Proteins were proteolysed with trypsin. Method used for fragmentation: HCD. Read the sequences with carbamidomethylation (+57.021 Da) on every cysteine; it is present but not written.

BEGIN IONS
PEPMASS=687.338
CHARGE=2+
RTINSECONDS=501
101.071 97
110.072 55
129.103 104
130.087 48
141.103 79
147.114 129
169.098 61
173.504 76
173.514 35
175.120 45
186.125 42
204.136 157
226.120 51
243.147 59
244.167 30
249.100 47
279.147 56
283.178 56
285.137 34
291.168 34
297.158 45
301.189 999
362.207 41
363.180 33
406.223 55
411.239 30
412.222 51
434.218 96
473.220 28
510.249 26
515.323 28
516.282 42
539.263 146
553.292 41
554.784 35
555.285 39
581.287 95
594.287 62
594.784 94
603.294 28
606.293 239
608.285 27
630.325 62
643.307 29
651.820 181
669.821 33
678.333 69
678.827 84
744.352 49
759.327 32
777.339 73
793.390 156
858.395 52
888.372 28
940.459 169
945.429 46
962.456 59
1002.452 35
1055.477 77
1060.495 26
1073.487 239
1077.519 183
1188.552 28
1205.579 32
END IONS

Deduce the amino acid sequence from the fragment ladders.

The precursor's neutral mass is 1372.661 Da, given m/z 687.338 and charge 2+.

Reading from the C-terminal end, the y series starts at water plus a proton (19.018):
y1 147.114: +128.096 = K
y2 204.136: +57.022 = G
y3 301.189: +97.053 = P
y5 516.282: +215.093 = a gap, perhaps N + T, or Q + S
y6 630.325: +114.043 = N
y7 793.390: +163.065 = Y
y8 940.459: +147.069 = F
y9 1077.519: +137.060 = H
y10 1205.579: +128.060 = Q
The last y ion falls 168.09 short of MH+, which corresponds to a gap, perhaps A + P

Take a proton (1.007) as the start and read the b series from the N-terminus:
b2 169.098: +168.091 = a gap, perhaps A + P
b3 297.158: +128.060 = Q
b4 434.218: +137.060 = H
b5 581.287: +147.069 = F
b6 744.352: +163.065 = Y
b7 858.395: +114.043 = N
b8 945.429: +87.034 = S
b9 1073.487: +128.058 = Q
Between the last b ion and the whole peptide (MH+ - H2O): 282.17 = an unresolved gap

These singly charged ions give only part of the sequence: [gap 168.091]QHFYNSQPGK.

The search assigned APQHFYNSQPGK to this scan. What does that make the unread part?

168.091 Da is AP, whose residues add up to 168.090.
The whole peptide comes to 1372.652 Da, against 1372.661 measured.

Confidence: 0.99
Interpreted peaks: 301.189 = y3; 1073.487 = b9; 1077.519 = y9; 651.820 = y11²⁺; 940.459 = y8; 204.136 = y2; 793.390 = y7; 539.263 = y9²⁺; 147.114 = y1; 129.103 = y1-H2O; 101.071 = Q immonium; 434.218 = b4; 581.287 = b5; 594.784 = y10-NH3²⁺; 678.827 = precursor-NH3²⁺; 141.103 = a2; 1055.477 = b9-H2O; 678.333 = precursor-H2O²⁺; 594.287 = y10-H2O²⁺; 630.325 = y6; 169.098 = b2; 279.147 = b3-H2O; 283.178 = y3-H2O; 406.223 = a4; 110.072 = H immonium; 858.395 = b7; 226.120 = int PQ; 412.222 = y4-NH3; 744.352 = b6; 130.087 = y1-NH3; 945.429 = b8; 297.158 = b3; 186.125 = y2-H2O; 516.282 = y5; 553.292 = a5; 285.137 = int HF; 363.180 = int PQH; 1205.579 = y10; 411.239 = y4-H2O; 643.307 = y11-NH3²⁺; 1188.552 = y10-NH3; 603.294 = y10²⁺; 473.220 = b8²⁺; 510.249 = int PQHF; 1060.495 = y9-NH3